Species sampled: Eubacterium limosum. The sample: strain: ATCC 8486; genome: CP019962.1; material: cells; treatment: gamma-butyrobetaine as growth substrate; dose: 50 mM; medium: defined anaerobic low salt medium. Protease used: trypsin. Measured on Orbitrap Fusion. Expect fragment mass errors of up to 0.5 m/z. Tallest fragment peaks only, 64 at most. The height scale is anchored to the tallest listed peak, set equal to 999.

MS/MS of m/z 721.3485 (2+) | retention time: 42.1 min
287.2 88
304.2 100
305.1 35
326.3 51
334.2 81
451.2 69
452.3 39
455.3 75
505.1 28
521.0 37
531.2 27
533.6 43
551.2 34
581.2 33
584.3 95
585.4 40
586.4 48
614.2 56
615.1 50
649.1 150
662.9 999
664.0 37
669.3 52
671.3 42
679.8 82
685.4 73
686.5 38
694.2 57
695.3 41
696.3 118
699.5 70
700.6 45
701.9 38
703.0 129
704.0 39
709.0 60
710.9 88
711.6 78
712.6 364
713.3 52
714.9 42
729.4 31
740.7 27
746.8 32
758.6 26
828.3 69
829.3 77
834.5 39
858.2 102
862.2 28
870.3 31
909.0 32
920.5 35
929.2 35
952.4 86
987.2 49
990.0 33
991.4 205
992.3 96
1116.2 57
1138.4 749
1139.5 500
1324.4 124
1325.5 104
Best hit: LVLEEEDYFWV - 99%
Modified residues: none
Elemental formula: C70H96N12O21
Precursor error: +0.8 ppm
Bond coverage: 8 of 10
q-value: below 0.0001
Protein's organism: Eubacterium limosum
Neutral mass: 1440.682 Da
Residues the ladder does not order: L1-L3
Annotation: y2 +WV (304.2), y3 +F (451.2), y4 +Y (614.2), y5 +D (729.4), y6 +E (858.2), b3 +LVL (326.3), b4 +E (455.3), b5 +E (584.3), b6 +E (713.3), b7 +D (828.3), b8 +Y (991.4), b9 +F (1138.4), b10 +W (1324.4), a6 (685.4), p-H2O++ (712.6), b5 isotope (585.4), b8 isotope (992.3), b9 isotope (1139.5), b10 isotope (1325.5)